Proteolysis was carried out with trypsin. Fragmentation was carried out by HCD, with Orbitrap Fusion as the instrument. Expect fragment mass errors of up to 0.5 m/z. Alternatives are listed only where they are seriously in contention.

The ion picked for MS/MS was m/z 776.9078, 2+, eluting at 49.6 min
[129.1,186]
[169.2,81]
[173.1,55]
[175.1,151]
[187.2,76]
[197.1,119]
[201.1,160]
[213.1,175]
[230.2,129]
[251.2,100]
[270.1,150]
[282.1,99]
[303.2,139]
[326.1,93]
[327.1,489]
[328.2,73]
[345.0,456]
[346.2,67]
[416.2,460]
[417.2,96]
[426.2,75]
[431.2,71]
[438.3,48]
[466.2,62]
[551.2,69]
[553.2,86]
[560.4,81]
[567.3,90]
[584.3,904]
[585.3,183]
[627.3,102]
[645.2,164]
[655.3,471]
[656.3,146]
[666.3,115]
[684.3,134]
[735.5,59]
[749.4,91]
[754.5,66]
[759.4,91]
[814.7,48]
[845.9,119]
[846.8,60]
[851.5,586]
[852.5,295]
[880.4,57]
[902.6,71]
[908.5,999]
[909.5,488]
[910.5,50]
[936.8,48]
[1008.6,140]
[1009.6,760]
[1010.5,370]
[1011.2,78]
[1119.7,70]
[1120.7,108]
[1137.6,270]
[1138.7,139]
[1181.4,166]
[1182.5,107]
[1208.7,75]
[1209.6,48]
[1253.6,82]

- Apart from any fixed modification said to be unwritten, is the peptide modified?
  Yes (acetylation on the N-terminus).

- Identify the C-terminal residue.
  Arginine (R).

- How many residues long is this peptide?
  16 residues.

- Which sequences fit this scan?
  [+42.0106]-ASSGAQTGPVAPALQR
Estimated probability: 99%
Not ruled out: none

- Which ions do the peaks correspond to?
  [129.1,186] [unassigned]
[169.2,81] [unassigned]
[173.1,55] [a2+]
[175.1,151] [y1+]
[187.2,76] [unassigned]
[197.1,119] [unassigned]
[201.1,160] [b2+]
[213.1,175] [unassigned]
[230.2,129] [unassigned]
[251.2,100] [unassigned]
[270.1,150] [b3-H2O+]
[282.1,99] [unassigned]
[303.2,139] [y2+]
[326.1,93] [unassigned]
[327.1,489] [b4-H2O+]
[328.2,73] [unassigned]
[345.0,456] [b4+]
[346.2,67] [unassigned]
[416.2,460] [y3+ or b5+]
[417.2,96] [unassigned]
[426.2,75] [y8++]
[431.2,71] [unassigned]
[438.3,48] [unassigned]
[466.2,62] [unassigned]
[551.2,69] [unassigned]
[553.2,86] [unassigned]
[560.4,81] [y11-H2O++]
[567.3,90] [y5-NH3+]
[584.3,904] [y5+]
[585.3,183] [y5+ isotope]
[627.3,102] [b7-H2O+]
[645.2,164] [b7+]
[655.3,471] [y6+]
[656.3,146] [y6+ isotope]
[666.3,115] [unassigned]
[684.3,134] [b8-H2O+]
[735.5,59] [unassigned]
[749.4,91] [unassigned]
[754.5,66] [y7+]
[759.4,91] [unassigned]
[814.7,48] [unassigned]
[845.9,119] [unassigned]
[846.8,60] [unassigned]
[851.5,586] [y8+]
[852.5,295] [y8+ isotope]
[880.4,57] [b10-H2O+]
[902.6,71] [unassigned]
[908.5,999] [y9+]
[909.5,488] [y9+ isotope]
[910.5,50] [unassigned]
[936.8,48] [unassigned]
[1008.6,140] [unassigned]
[1009.6,760] [y10+]
[1010.5,370] [y10+ isotope]
[1011.2,78] [unassigned]
[1119.7,70] [y11-H2O+]
[1120.7,108] [unassigned]
[1137.6,270] [y11+]
[1138.7,139] [y11+ isotope]
[1181.4,166] [unassigned]
[1182.5,107] [unassigned]
[1208.7,75] [y12+]
[1209.6,48] [y12+ isotope]
[1253.6,82] [unassigned]

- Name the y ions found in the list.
  y1, y2, y5, y6, y7, y8, y9, y10, y11 and y12.

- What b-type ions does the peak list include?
  b2, b4 and b7.